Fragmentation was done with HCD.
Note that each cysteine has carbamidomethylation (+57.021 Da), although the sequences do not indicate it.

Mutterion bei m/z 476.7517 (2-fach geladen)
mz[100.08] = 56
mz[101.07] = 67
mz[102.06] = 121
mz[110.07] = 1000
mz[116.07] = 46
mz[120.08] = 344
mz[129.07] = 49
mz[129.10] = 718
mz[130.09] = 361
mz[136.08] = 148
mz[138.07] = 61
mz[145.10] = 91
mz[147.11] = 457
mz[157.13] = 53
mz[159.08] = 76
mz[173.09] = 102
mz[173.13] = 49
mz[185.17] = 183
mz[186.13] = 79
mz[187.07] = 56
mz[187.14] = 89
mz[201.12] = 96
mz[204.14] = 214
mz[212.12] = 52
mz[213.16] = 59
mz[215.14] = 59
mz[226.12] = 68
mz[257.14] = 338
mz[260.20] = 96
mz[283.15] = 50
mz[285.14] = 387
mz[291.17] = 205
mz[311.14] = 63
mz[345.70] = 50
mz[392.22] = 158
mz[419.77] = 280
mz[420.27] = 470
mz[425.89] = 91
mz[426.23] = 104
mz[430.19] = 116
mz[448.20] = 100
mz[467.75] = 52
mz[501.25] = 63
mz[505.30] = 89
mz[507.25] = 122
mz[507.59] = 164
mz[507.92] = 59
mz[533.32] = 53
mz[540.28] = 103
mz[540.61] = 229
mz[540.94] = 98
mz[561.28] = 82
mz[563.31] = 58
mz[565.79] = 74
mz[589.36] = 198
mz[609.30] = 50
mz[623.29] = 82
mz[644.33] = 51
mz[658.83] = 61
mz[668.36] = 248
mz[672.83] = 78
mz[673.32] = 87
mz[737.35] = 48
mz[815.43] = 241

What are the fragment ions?
147.11 is y1 | 204.14 is y2 | 291.17 is y3 | 392.22 is y4 | 505.30 is y5 | 668.36 is y6 | 815.43 is y7 | 285.14 is b2 | 448.20 is b3 | 561.28 is b4 | 129.10 is y1-H2O | 130.09 is y1-NH3 | 186.13 is y2-H2O | 430.19 is b3-H2O | 644.33 is b5-H2O | 257.14 is a2 | 467.75 is p-H2O 2+ | 187.14 is int. LT-CO | 215.14 is int. LT | 283.15 is int. FY-CO | 311.14 is int. FY | 110.07 is H immonium | 120.08 is F immonium | 136.08 is Y immonium

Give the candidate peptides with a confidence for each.
HFYLTSGK (99%)

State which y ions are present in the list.
y1, y2, y3, y4, y5, y6 and y7.

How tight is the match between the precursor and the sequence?
The theoretical m/z is 476.7480, which gives an error of +7.8 ppm.

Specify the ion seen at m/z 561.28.
mz=561.28; ion=b4; description=the first 4 residues (HFYL), charge 1+

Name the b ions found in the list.
b2, b3 and b4.